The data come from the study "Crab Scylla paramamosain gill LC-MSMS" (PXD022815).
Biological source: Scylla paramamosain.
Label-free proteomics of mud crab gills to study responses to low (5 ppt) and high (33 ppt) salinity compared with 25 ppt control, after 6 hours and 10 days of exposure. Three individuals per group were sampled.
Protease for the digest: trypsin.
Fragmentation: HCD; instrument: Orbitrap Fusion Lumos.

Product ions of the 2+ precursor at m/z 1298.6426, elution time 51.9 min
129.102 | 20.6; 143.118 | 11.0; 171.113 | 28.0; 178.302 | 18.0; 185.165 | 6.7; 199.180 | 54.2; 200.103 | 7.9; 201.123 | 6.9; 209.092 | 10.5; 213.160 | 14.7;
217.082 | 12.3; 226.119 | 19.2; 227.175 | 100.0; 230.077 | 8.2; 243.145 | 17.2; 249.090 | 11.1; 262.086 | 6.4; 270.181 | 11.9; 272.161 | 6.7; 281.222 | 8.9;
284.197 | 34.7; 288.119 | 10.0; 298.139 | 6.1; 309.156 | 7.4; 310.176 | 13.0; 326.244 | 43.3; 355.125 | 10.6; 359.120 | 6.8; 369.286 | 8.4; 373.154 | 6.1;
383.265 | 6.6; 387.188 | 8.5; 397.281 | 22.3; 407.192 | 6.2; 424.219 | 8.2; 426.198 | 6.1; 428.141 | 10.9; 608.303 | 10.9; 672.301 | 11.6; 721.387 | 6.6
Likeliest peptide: LLVAVTDAQQDVNDESIITM[Oxidation]NKY (0.85) / something unlisted (0.15)
Modified residues: oxidation on M20
Precursor error: -1.2 ppm
Matched intensity: 80%
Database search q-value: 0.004
Residues the ladder does not order: V5-I18, T19-M20, K22-Y23
Peaks accounted for:
| m/z | ion |
|---|---|
| 310.176 | y2 |
| 424.219 | y3 |
| 672.301 | y5 |
| 227.175 | b2 |
| 326.244 | b3 |
| 397.281 | b4 |
| 407.192 | y3-NH3 |
| 608.303 | y5-CH4SO |
| 721.387 | y6-CH4SO |
| 199.180 | a2 |
| 369.286 | a4 |
| 143.118 | VA-CO internal |
| 171.113 | VA internal |
| 185.165 | LV-CO internal |
| 200.103 | AQ internal |
| 201.123 | VT internal |
| 213.160 | LV internal |
| 217.082 | TD internal |
| 230.077 | ND internal |
| 243.145 | NK internal |
| 249.090 | TM[Oxidation] internal |
| 262.086 | M[Oxidation]N internal |
| 270.181 | VAV internal |
| 272.161 | AVT internal |
| 284.197 | LVA internal |
| 288.119 | TDA internal |
| 359.120 | NDE internal |
| 383.265 | LVAV internal |
| 387.188 | AVTD internal |